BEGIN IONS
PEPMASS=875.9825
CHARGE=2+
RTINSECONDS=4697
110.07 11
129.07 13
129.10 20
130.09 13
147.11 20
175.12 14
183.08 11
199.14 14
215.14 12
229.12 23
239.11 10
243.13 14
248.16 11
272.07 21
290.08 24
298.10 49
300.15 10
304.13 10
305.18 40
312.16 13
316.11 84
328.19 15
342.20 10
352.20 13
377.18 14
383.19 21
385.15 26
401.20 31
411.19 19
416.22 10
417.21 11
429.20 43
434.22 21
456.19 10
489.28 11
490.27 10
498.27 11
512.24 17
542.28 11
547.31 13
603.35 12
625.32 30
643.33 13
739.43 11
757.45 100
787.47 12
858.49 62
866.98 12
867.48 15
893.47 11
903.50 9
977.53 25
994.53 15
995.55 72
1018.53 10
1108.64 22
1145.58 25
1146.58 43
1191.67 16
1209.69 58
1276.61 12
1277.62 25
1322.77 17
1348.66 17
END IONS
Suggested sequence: EADLITLHTPLLEGTK
Confidence in the match: 99%
Modifications: none
Elemental formula: C78H131N19O26
Theoretical neutral mass: 1749.9513 Da
Error: -0.5 ppm
Intensity explained: 72%
Observed mass: 1749.950 Da
Order not fixed by the main ion series: E1-D3, P10-L11
Peaks accounted for:
110.07 → imm H
129.10 → y1-H2O
130.09 → y1-NH3
147.11 → y1
183.08 → b2-H2O
215.14 → int(IT)
229.12 → int(DL)
239.11 → int(HT)
243.13 → int(LE)
248.16 → y2
298.10 → b3-H2O
300.15 → int(ADL)
305.18 → y3
316.11 → b3
342.20 → int(DLI)
352.20 → int(TLH)
401.20 → a4
411.19 → b4-H2O
416.22 → y4-H2O
429.20 → b4
434.22 → y4
489.28 → y9-H2O 2+
498.27 → y9 2+
542.28 → b5
547.31 → y5
625.32 → b6-H2O
643.33 → b6
739.43 → y7-H2O
757.45 → y7
858.49 → y8
866.98 → prec-H2O 2+
867.48 → prec-NH3 2+
893.47 → b8
977.53 → y9-H2O
994.53 → b9
995.55 → y9
1108.64 → y10
1191.67 → y11-H2O
1209.69 → y11
1322.77 → y12
Probably co-isolated: EC(cam)LAMGADDAILLSDR/2 at m/z 875.41, with y1 175.12, b2 290.08, y3 377.18, y4 490.27, y7 787.47, y11 1145.58

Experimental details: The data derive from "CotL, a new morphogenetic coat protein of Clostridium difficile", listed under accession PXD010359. Organism of origin: Clostridioides difficile 630. Conditions of this sample: strain: 630; material: spores; extract: total spore proteins, urea 8 M. Digestion of the proteins employed trypsin. Mass spectrometer: Q Exactive HF. Fragmentation method: HCD.